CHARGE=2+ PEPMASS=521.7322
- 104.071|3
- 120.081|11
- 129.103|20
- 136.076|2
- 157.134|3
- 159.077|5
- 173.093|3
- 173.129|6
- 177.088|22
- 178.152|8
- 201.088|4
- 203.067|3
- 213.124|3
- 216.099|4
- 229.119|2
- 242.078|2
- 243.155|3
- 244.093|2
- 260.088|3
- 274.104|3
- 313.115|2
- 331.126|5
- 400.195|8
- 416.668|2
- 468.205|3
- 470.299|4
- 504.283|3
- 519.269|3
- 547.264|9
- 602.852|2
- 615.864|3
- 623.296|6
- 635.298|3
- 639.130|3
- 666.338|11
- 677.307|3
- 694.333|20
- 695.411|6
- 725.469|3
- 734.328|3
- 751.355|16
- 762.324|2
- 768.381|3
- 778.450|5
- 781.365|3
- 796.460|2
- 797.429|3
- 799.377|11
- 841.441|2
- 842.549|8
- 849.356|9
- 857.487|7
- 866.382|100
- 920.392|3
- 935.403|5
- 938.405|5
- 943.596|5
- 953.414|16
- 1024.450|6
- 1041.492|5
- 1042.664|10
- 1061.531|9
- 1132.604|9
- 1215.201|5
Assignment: NERFFGDSA (confidence 99%)
Mods: none; Formula: C45H63N13O16; Calculated mass: 1041.4516 Da; Precursor mass error: -1.7 ppm; Share of listed intensity explained: 61%; Bond coverage: 7 of 8; From protein: Hypoxia up-regulated protein 1 (HYOU1, Q9Y4L1); Protein positions: 77-85; Protein's organism: Homo sapiens; Residues the ladder does not order: N1-E2
Fragment annotation:
Imm-F	120.081
y2-H2O	159.077
y2	177.088
internal DS	203.067
a2	216.099
internal GDS-H2O	242.078
b2	244.093
internal GDS	260.088
y3-H2O	274.104
y4-H2O	331.126
b3	400.195
b8-H2O^2+	468.205
a4	519.269
b4	547.264
a5	666.338
b5-NH3	677.307
b5	694.333
b6-NH3	734.328
b6	751.355
y7-H2O	781.365
y7	799.377
b7-NH3	849.356
b7	866.382
b8-H2O	935.403
b8	953.414

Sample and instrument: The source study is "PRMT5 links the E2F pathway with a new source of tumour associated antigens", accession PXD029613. Sample organism: Homo sapiens. HLA class I complexes immunoprecipitated with W6/32 antibody, eluted with acetic acid, peptides separated on ProSwift RP-1S into two pooled fractions (even/odd), label-free, Orbitrap Fusion Lumos. Sample details: strain: HCT116; material: colon cancer cells. These are peptides measured without any protease digest. Instrument of acquisition: Orbitrap Fusion Lumos.